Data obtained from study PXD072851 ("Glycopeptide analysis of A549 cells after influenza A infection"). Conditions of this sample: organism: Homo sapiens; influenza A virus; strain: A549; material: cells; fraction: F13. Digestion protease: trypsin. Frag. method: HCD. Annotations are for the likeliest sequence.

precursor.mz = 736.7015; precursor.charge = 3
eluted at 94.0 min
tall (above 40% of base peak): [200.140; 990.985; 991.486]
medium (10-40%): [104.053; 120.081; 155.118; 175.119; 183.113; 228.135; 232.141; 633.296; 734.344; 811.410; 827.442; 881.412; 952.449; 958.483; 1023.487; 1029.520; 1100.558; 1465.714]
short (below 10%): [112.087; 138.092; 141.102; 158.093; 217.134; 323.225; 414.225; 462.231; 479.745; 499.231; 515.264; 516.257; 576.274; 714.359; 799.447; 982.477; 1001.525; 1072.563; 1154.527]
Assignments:
| m/z | ion |
|---|---|
| 104.053 | immonium M |
| 112.087 | immonium R-NH3 |
| 120.081 | immonium F |
| 158.093 | y1-NH3 |
| 175.119 | y1 |
| 200.140 | a2 |
| 228.135 | b2 |
| 232.141 | y2 |
| 462.231 | y4 |
| 516.257 | PFDR internal |
| 576.274 | y5 |
| 633.296 | y6 |
| 714.359 | PFDRPT internal |
| 734.344 | y7 |
| 811.410 | y15²⁺ |
| 881.412 | y8 |
| 952.449 | y9 |
| 982.477 | y18-NH3²⁺ |
| 990.985 | y18²⁺ |
| 991.486 | y18²⁺+i |
| 1023.487 | y10 |
| 1154.527 | y11 |
| 1465.714 | y14 |
Match: NLPFDRPTIMAAFTGNTEGR
Match confidence: very strong
Molecular formula: C96H150N28O30S; Calculated monoisotopic mass: 2207.0793 Da; Share of listed intensity explained: 75%; Residues the ladder does not order: N1-L2, P3-D5, P7-I9, T17-E18